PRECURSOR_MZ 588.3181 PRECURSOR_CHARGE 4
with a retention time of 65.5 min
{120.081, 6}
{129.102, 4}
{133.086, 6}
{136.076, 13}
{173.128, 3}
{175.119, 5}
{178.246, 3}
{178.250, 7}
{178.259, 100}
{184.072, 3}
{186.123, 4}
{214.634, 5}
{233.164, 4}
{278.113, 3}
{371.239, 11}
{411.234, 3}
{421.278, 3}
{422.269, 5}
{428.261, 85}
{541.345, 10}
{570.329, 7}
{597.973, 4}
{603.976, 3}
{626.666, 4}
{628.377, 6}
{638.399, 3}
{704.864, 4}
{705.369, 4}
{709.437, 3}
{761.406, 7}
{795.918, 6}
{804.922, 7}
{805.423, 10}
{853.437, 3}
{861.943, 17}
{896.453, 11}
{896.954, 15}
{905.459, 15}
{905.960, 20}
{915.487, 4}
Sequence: YNQEEKILRYALSNSIGPVR - 90%
Chemical formula: C104H168N30O32
Theoretical neutral mass: 2349.2441 Da
Matched intensity: 61%
Backbone bonds with an ion: 9 of 19
Organism: Homo sapiens
Fragment ions:
175.119 y1
371.239 y3
186.123 y3^2+
428.261 y4
214.634 y4^2+
541.345 y5
628.377 y6
278.113 b2
704.864 b11^2+
761.406 b12^2+
804.922 b13^2+
861.943 b14^2+
905.459 b15^2+
603.976 b15^3+
411.234 y4-NH3
795.918 b13-H2O^2+
853.437 b14-NH3^2+
896.453 b15-H2O^2+
896.954 b15-NH3^2+
136.076 immonium Y
705.369 b11^2+ isotope
805.423 b13^2+ isotope
905.960 b15^2+ isotope

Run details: The sample is from Homo sapiens. Conditions of this sample: material: brain tumor tissue; clinical group: medulloblastoma; extract: HLA class II immunoprecipitation (Tü39 and L243). The peptides went into the measurement without being digested by a protease. Precursors were fragmented using HCD; instrument: Orbitrap Fusion Lumos.